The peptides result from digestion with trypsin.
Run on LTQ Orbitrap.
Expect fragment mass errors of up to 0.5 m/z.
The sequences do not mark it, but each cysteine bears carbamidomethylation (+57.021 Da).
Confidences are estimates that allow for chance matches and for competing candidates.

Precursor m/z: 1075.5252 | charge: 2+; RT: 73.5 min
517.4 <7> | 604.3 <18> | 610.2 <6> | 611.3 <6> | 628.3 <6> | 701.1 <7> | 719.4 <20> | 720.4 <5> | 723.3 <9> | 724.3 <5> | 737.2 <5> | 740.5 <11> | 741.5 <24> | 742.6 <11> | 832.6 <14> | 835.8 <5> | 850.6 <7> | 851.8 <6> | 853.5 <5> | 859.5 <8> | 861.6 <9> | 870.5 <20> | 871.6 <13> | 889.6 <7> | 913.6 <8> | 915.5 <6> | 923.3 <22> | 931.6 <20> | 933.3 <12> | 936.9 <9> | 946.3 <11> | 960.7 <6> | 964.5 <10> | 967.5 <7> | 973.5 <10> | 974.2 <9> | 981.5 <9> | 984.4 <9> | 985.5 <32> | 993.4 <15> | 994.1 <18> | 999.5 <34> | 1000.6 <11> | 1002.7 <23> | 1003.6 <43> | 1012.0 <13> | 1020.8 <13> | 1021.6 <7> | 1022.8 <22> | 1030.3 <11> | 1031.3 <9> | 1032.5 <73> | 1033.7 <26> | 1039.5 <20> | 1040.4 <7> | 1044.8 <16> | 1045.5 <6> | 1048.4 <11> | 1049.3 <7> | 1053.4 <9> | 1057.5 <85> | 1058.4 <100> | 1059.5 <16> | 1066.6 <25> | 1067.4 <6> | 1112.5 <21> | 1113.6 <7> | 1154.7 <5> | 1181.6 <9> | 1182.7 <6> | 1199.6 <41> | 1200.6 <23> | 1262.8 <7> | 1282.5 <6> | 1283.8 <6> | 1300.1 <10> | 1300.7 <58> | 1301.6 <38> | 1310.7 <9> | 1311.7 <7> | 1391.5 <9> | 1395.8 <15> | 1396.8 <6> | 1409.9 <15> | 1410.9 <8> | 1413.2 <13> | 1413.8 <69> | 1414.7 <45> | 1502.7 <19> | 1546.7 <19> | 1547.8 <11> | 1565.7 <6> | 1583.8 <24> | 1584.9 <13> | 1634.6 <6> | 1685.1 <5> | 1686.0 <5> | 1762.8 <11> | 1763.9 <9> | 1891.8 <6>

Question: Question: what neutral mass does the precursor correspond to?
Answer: 2149.036 Da, found by subtracting 1.00728 from the m/z and multiplying the difference by 2.

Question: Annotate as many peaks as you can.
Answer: 517.4 -> y4; 604.3 -> y5 +S; 741.5 -> y6 +H; 870.5 -> y7 +E; 999.5 -> y8 +E; 1112.5 -> y9 +L; 1199.6 -> y10 +S; 1300.7 -> y11 +T; 1413.8 -> y12 +L; 1583.8 -> y14 +GI; 923.3 -> y16++ +CT; 973.5 -> y17++ +T; 737.2 -> b7; 850.6 -> b8 +L; 1546.7 -> b14; 1762.8 -> b16 +SE; 723.3 -> y6-H2O; 853.5 -> y7-NH3; 981.5 -> y8-H2O; 1181.6 -> y10-H2O; 1283.8 -> y11-NH3; 719.4 -> b7-H2O; 1262.8 -> b12-H2O; 1066.6 -> prec-H2O++; 720.4 -> b7-H2O 13C; 742.6 -> y6 13C; 871.6 -> y7 13C; 1000.6 -> y8 13C; 1113.6 -> y9 13C; 1200.6 -> y10 13C; 1301.6 -> y11 13C; 1414.7 -> y12 13C; 1547.8 -> b14 13C; 1584.9 -> y14 13C; 1763.9 -> b16 13C

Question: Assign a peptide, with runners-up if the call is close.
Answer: FGTCTGILTSLEEHSEQLK
Match confidence: confident, 99%